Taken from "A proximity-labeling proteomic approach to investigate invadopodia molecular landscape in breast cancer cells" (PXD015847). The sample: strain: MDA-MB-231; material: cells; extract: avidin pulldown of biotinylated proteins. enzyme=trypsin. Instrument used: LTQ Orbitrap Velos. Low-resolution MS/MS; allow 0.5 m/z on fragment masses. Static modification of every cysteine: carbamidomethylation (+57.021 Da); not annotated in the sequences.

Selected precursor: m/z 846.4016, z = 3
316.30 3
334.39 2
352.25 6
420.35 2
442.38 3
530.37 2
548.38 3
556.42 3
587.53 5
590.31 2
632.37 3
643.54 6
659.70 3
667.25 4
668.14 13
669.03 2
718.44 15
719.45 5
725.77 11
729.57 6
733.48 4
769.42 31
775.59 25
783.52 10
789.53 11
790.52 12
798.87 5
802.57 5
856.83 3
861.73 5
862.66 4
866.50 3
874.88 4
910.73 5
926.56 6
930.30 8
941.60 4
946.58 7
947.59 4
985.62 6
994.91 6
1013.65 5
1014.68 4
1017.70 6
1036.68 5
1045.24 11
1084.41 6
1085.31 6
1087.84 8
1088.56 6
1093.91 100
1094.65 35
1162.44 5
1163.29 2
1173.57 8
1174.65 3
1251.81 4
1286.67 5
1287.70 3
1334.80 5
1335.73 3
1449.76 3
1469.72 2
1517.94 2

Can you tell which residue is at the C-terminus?
It is arginine (R).

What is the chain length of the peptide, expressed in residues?
22 residues.

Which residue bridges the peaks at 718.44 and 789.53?
The separation is 71.09, consistent with alanine (A) at residue mass 71.04.

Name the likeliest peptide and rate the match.
ITHPTEFDFYLCSHAGIQGTSR
How sure: almost certain
Alternative assignments: -

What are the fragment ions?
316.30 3 ?
334.39 2 ?
352.25 6 b(3)
420.35 2 y(4)
442.38 3 ?
530.37 2 y(5)-18
548.38 3 y(5)
556.42 3 ?
587.53 5 y(11)^2
590.31 2 ?
632.37 3 ?
643.54 6 ?
659.70 3 ?
667.25 4 ?
668.14 13 ?
669.03 2 ?
718.44 15 y(7)
719.45 5 y(7)+i
725.77 11 y(13)^2 or b(19)^3
729.57 6 ?
733.48 4 ?
769.42 31 y(20)-18^3 or y(20)-17^3
775.59 25 ?
783.52 10 ?
789.53 11 y(8)
790.52 12 ?
798.87 5 y(14)^2
802.57 5 ?
856.83 3 ?
861.73 5 ?
862.66 4 ?
866.50 3 ?
874.88 4 b(14)^2
910.73 5 ?
926.56 6 y(9)
930.30 8 y(16)^2 or b(16)-18^2
941.60 4 b(8)
946.58 7 ?
947.59 4 ?
985.62 6 ?
994.91 6 ?
1013.65 5 y(10)
1014.68 4 y(10)+i
1017.70 6 ?
1036.68 5 ?
1045.24 11 y(18)^2
1084.41 6 ?
1085.31 6 ?
1087.84 8 b(19)^2
1088.56 6 b(9)
1093.91 100 y(19)^2
1094.65 35 ?
1162.44 5 ?
1163.29 2 ?
1173.57 8 y(11)
1174.65 3 y(11)+i
1251.81 4 ?
1286.67 5 y(12)
1287.70 3 y(12)+i
1334.80 5 ?
1335.73 3 ?
1449.76 3 y(13)
1469.72 2 ?
1517.94 2 ?

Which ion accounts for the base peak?
The peak at m/z 1093.91 belongs to y(19)^2, i.e. the last 19 residues (PTEFDFYLCSHAGIQGTSR), charge 2+.

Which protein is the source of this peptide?
Protein argonaute-2 (AGO2, Q9UKV8), residues 740 to 761.

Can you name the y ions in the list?
y4, y5, y7, y8, y9, y10, y11, y12, y13, y14, y18 and y19.